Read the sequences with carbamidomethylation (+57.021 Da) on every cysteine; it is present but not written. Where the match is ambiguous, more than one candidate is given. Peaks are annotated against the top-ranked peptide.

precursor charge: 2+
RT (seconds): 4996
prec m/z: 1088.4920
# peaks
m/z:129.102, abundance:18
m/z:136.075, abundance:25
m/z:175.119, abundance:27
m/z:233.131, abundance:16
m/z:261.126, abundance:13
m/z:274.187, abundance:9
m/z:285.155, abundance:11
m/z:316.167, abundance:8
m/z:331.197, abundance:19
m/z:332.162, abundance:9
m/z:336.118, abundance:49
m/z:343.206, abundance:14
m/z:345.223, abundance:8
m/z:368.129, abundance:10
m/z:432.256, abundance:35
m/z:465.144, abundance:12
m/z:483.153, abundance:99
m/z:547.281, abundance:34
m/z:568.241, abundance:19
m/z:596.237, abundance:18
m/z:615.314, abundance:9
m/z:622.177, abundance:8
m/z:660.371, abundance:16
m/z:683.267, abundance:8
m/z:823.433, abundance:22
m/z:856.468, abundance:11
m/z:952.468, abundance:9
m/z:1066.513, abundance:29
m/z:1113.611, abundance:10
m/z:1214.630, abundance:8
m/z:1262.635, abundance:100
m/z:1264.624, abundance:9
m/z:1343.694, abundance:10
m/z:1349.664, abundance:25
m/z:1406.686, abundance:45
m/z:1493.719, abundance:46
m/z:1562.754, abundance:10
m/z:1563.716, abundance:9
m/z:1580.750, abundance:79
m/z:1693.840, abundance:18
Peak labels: 175.119 [y1 +R]; 274.187 [y2 +V]; 345.223 [y3 +A]; 432.256 [y4 +S]; 547.281 [y5 +D]; 660.371 [y6 +I]; 823.433 [y7 +Y]; 952.468 [y8 +E]; 1066.513 [y9 +N]; 1262.635 [y11 +PV]; 1349.664 [y12 +S]; 1406.686 [y13 +G]; 1493.719 [y14 +S]; 1580.750 [y15 +S]; 1693.840 [y16 +I]; 336.118 [b3 +DGY]; 483.153 [b4 +M(ox)]; 596.237 [b5 +I]; 683.267 [b6 +S]; 1563.716 [y15-NH3]; 465.144 [b4-H2O]; 568.241 [a5]; 233.131 [int. M(ox)I-CO]; 261.126 [int. M(ox)I]; 368.129 [int. GYM(ox)]; 136.075 [imm Y]
Candidate: DGYM(ox)ISSGSPVNEYIDSAVR
Certainty: 99%
PTMs: oxidation on M4
Calculated mass: 2174.9790 Da
Precursor error: -4.4 ppm
Share of listed intensity explained: 84%
Neutral mass: 2174.969 Da
Stretches of unproven order: D1-Y3, P10-V11

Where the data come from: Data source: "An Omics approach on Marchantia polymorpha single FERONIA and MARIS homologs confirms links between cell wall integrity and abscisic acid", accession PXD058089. The sample under study is from Marchantia polymorpha. Conditions of this sample: run type: fraction series; material: thallus with rhizoids; pooled conditions: Tak-1, Tak-2, Mpfer-1, Mpmri-1; extract: strong cation exchange fractionation; fraction: SCX fraction 5. Proteins were subjected to digestion with trypsin. Peptides were fragmented with HCD and the spectra were recorded on Q Exactive Plus.